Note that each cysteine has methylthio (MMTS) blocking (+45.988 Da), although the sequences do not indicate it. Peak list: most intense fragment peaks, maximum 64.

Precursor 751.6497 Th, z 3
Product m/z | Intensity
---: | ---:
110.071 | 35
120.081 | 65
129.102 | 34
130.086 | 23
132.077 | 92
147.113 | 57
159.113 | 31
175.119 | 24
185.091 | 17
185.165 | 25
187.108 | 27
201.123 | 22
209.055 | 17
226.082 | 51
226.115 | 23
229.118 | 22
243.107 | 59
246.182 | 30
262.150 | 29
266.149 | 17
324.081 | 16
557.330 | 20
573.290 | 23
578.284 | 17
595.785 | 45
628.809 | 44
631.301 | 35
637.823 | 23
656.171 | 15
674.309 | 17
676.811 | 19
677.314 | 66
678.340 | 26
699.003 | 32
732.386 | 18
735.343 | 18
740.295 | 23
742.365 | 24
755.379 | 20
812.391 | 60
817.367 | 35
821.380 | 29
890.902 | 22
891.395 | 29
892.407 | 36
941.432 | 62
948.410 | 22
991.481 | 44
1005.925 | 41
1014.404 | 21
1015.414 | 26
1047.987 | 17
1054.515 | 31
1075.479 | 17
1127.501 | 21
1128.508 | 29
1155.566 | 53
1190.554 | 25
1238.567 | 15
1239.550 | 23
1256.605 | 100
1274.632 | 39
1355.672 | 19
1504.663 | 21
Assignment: NQDDFECVTTLEGHENEVK (confidence 90%)
PTMs: only the fixed ones; Theoretical neutral mass: 2251.9362 Da; Mass error: -3.9 ppm; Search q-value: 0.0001; Stretches of unproven order: N1-Q2, H14-E17
Peak labels: H immonium at 110.071; F immonium at 120.081; y1-H2O at 129.102; y1-NH3 at 130.086; y1 at 147.113; internal-VT at 201.123; b2-NH3 at 226.082; internal-EV at 229.118; b2 at 243.107; y2 at 246.182; y10^2+ at 578.284; y11^2+ at 628.809; y12^2+ at 678.340; y6 at 755.379; y7 at 812.391; y14^2+ at 817.367; y15^2+ at 890.902; y8 at 941.432; y16^2+ at 948.410; y17^2+ at 1005.925; y9 at 1054.515; y10 at 1155.566; y11 at 1256.605; y12 at 1355.672; y13 at 1504.663

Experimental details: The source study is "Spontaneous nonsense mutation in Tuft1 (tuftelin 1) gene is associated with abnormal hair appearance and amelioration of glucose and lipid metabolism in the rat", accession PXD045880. Derived from Rattus norvegicus. Sample conditions: strain: BXH6 recombinant inbred; material: liver; genotype: wild type. Proteolysis was carried out with trypsin. Instrument and fragmentation method: Orbitrap Exploris 480, HCD.